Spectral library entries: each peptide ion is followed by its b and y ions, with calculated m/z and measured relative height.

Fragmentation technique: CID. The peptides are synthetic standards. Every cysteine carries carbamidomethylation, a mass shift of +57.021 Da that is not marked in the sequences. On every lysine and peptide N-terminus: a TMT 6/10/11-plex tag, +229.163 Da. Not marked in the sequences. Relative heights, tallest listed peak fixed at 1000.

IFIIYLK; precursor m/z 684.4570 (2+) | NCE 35
> '1025.660','1000' "y6+"
> '652.423','890' "y3+"
> '765.507','890' "y4+"
> '603.407','840' "b3+"
> '490.323','700' "b2+"
> '716.491','590' "b4+"
> '879.554','510' "b5+"
> '343.254','500' "b1+"
> '878.591','450' "y5+"
> '489.360','440' "y2+"
> '376.276','380' "y1+"
> '992.638','210' "b6+"
> '513.333','20' "y6++"

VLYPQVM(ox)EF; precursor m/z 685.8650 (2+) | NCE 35
> '605.386','1000' "b3+"
> '766.344','730' "y6+"
> '929.566','470' "b6+"
> '442.323','320' "b2+"
> '830.497','160' "b5+"
> '1076.601','150' "b7+"
> '541.233','90' "y4+"
> '669.291','60' "y5+"
> '329.239','40' "b1+"
> '295.129','30' "y2+"
> '702.439','20' "b4+"
> '1042.491','20' "y8+"

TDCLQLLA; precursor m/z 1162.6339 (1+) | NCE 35
> '1073.586','1000' "b7+"
> '960.502','790' "b6+"
> '847.418','480' "b5+"
> '719.360','110' "b4+"
> '446.245','100' "b2+"
> '606.275','60' "b3+"

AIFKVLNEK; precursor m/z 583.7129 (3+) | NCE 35
> '724.966','1000' "y8++"
> '509.347','923' "b5++"
> '459.812','885' "b4++"
> '668.424','846' "y7++"
> '619.361','769' "y3+"
> '687.431','654' "b8++"
> '732.445','654' "y4+"
> '565.889','615' "b6++"
> '622.910','539' "b7++"
> '376.276','461' "y1+"
> '301.207','346' "b1+"
> '414.291','269' "b2+"
> '505.318','269' "y2+"
> '831.514','269' "y5+"
> '561.360','192' "b3+"
> '594.889','115' "y6++"

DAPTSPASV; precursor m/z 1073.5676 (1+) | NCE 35
> '701.367','1000' "b5+"
> '956.489','510' "b8+"
> '869.457','470' "b7+"
> '729.378','360' "y8+"
> '416.234','350' "b2+"
> '345.197','300' "b1+"
> '614.335','290' "b4+"
> '658.341','270' "y7+"
> '513.287','80' "b3+"
> '373.208','70' "y4+"
> '798.419','50' "b6+"
> '460.240','40' "y5+"

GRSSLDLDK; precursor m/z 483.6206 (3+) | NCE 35
> '423.238','1000' "b6++"
> '604.387','340' "y3+"
> '376.276','230' "y1+"
> '537.293','230' "b8++"
> '491.303','80' "y2+"
> '719.414','40' "y4+"
> '365.724','30' "b5++"
> '265.666','20' "b3++"
> '309.182','20' "b4++"
> '416.753','20' "y5++"
> '460.269','20' "y6++"
> '222.150','10' "b2++"
> '287.192','10' "b1+"
> '443.293','10' "b2+"
> '581.835','10' "y8++"
> '845.468','10' "b6+"

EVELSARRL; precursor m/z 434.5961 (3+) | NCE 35
> '358.232','1000' "y6++"
> '587.324','610' "b3+"
> '301.690','270' "y5++"
> '585.843','150' "b8++"
> '458.281','100' "b2+"
> '472.288','80' "y8++"
> '422.754','40' "y7++"
> '507.793','40' "b7++"
> '700.408','40' "b4+"
> '288.203','20' "y2+"
> '602.373','20' "y5+"
> '258.174','10' "y4++"